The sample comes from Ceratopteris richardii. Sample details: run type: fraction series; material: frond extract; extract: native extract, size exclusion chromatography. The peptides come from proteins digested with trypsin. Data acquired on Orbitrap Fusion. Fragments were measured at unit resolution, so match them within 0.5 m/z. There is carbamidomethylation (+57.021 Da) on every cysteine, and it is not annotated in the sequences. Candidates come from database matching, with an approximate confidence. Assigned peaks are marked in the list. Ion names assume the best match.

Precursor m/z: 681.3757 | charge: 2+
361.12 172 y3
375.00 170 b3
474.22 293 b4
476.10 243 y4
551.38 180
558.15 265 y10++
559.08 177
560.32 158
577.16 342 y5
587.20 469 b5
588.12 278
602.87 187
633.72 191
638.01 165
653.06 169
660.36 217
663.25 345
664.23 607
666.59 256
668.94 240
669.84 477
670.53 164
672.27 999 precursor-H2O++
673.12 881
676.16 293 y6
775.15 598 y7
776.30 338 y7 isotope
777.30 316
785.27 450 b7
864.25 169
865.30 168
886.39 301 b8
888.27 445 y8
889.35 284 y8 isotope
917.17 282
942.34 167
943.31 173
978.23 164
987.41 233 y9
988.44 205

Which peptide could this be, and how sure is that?
FVQVIVVTDGER (confidence 0.99)

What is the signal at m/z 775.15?
What appears at m/z 775.15 is y7, namely the last 7 residues (VVTDGER), charge 1+.

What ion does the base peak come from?
It is precursor-H2O++ at m/z 672.27: the whole peptide after loss of water.

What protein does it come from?
Malic enzyme (KP509_11G055800, A0A8T2TSS9), residues 179 to 190 (not unique: other genes encoding it, 1).

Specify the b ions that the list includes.
b3, b4, b5, b7 and b8.